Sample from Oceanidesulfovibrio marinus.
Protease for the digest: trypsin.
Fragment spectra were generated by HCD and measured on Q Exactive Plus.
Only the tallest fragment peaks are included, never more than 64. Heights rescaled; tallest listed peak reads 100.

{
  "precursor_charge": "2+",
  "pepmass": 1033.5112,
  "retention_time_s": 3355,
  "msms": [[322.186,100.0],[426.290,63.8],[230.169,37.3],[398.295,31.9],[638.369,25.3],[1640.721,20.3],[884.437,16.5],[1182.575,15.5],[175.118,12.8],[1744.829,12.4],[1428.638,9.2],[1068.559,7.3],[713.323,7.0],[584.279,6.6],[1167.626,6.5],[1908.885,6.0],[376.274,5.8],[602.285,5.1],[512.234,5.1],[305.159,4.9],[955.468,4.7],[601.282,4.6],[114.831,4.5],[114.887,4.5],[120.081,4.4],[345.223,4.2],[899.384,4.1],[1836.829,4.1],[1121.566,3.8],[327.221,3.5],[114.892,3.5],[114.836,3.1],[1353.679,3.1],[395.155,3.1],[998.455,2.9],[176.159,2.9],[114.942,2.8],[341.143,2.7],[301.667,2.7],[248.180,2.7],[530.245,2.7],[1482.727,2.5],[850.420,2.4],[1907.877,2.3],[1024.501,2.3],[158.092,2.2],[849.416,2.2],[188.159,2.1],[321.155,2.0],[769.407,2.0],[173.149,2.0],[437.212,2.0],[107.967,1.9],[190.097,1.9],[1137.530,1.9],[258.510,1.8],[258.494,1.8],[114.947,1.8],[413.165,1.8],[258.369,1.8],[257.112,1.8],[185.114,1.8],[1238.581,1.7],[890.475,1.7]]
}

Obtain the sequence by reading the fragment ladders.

The precursor m/z of 1033.5112 at charge 2+ translates to a neutral mass of 2065.008 Da.

Beginning at water plus a proton (19.018), read the y ions from the C-terminus:
y1 175.118: +156.100 = R
y2 322.186: +147.068 = F
y3 437.212: +115.026 = D
y4 584.279: +147.067 = F
y5 713.323: +129.044 = E
y? 899.384: +186.061 = a gap (could be W, or A + D, or E + G, in either order)
y? 998.455: +99.071 = V
y? 1182.575: +184.120 = a gap (could be A + L/I, in either order)
y? 1428.638: +246.063 = a gap (could be D + M, in either order)
y? 1640.721: +212.083 = a gap (could be D + P, in either order)
Difference between MH+ and the last y ion: 425.29 = a gap (could be P + V, after taking off the terminal +229.16, in either order)

b ladder as read from the N-terminus, with a proton (1.007) as the base:
b1 327.221: +326.214 = P with the terminal +229.16
b2 426.290: +99.069 = V
b4 638.369: +212.079 = a gap (could be D + P, in either order)
b5 769.407: +131.038 = M
b6 884.437: +115.030 = D
b7 955.468: +71.031 = A
b8 1068.559: +113.091 = L/I
b9 1167.626: +99.067 = V
b11 1353.679: +186.053 = a gap (could be A + D, or E + G, in either order)
b12 1482.727: +129.048 = E
b14 1744.829: +262.102 = a gap (could be D + F, in either order)
Remaining mass between the last b ion and MH+ - H2O: 303.18 = a gap (could be F + R, in either order)

Together the steps give [+229.1629]-PV[212.079]MDALV[186.053]EFDFR, with each open stretch written as its mass. L is written for L/I.

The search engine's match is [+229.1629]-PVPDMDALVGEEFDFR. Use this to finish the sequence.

PD accounts for the 212.079 gap (calc. 212.080).
GE accounts for the 186.053 gap (calc. 186.064).
The whole peptide comes to 2065.003 Da, against 2065.008 measured.

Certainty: 99%
Fragment assignments:
- F immonium, 120.081
- y1-NH3, 158.092
- y1, 175.118
- intact tag, 230.169
- y2-NH3, 305.159
- y2, 322.186
- b1, 327.221
- a2, 398.295
- b2, 426.290
- y3, 437.212
- y4, 584.279
- b4, 638.369
- y5, 713.323
- b5, 769.407
- b6, 884.437
- y7, 899.384
- b7, 955.468
- y8, 998.455
- parent-H2O++, 1024.501
- b8, 1068.559
- b9, 1167.626
- y10, 1182.575
- b11, 1353.679
- y12, 1428.638
- b12, 1482.727
- y14, 1640.721
- b14, 1744.829